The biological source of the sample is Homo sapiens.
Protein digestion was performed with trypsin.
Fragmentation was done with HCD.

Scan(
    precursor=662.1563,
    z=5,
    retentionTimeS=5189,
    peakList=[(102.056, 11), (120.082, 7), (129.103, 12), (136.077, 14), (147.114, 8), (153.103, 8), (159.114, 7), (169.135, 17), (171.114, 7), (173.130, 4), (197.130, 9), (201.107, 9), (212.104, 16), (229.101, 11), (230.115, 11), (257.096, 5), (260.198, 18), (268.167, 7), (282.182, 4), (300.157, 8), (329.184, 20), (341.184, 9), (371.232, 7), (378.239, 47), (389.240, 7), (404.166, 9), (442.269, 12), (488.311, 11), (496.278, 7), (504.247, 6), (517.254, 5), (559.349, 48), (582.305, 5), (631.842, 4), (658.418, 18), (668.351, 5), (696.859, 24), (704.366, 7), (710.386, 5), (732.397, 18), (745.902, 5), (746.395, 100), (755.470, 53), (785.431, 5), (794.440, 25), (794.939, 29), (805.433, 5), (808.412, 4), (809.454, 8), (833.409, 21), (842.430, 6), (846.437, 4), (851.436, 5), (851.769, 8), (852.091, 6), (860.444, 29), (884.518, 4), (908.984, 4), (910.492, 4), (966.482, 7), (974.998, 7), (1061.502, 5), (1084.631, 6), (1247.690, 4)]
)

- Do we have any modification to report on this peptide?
  Yes; carbamylation on the N-terminus.

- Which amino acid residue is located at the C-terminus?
  Lysine (K)

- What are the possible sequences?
  1) [+43.0058]-SVVLMSHLGRPDGVPMPDKYSLEPVAVELK	99%

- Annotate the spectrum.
  imm. E (102.056); y1-H2O (129.103); imm. Y (136.077); y1 (147.114); internal-VP-CO (169.135); internal-LG (171.114); internal-VP (197.130); internal-PM-CO (201.107); b2-H2O (212.104); internal-PM (229.101); b2 (230.115); y2 (260.198); internal-PVA (268.167); internal-AVE (300.157); b3 (329.184); internal-PDK (341.184); y3-H2O (371.232); y7++ (378.239); y3 (389.240); b4 (442.269); y4 (488.311); internal-PVAVE (496.278); internal-PDKY (504.247); y5 (559.349); y6 (658.418); b12++ (668.351); b13++ (696.859); internal-PDKYSL (704.366); b14++ (746.395); y7 (755.470); y14-H2O++ (785.431); y14++ (794.440); y14++ M+1 (794.939); b22+++ (808.412); b23+++ (851.436); b23+++ M+1 (851.769); b16++ (860.444); y8 (884.518); b8 (910.492); b18++ (966.482); y10 (1084.631); y11 (1247.690)

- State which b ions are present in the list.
  b2, b3, b4, b8, b12, b13, b14, b16, b18, b22 and b23.

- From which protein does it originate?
  Phosphoglycerate kinase 1 (PGK1, P00558), residues 57 to 86.